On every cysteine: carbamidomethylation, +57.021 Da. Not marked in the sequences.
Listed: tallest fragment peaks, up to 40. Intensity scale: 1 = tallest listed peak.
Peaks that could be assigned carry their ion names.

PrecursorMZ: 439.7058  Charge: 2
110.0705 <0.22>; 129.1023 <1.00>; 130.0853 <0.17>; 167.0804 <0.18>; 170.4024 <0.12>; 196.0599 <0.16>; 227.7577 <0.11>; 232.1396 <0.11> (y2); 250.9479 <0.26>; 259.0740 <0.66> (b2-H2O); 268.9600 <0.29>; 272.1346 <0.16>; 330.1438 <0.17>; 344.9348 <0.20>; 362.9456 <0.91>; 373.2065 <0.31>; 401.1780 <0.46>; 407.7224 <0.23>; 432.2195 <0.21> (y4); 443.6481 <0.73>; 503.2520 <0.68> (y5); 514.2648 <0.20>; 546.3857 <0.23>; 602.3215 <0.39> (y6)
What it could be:
- EM[+15.9949]VAAEGR (secure)
PTMs: oxidation on M2; Elemental formula: C34H59N11O14S; Precursor error: +0.8 ppm; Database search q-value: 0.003; Source protein: HEAT repeat domain-containing protein (HMPREF9195_01524, A0AA87NPX7); Location: 58-65; Residues whose order the peaks leave open: E1-M2, A5-E6, G7-R8

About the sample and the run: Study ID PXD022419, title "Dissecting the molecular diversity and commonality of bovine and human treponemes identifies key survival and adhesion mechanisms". Conditions of this sample: material: cell pellet. Protein digestion was performed with trypsin. The instrument used was Q Exactive.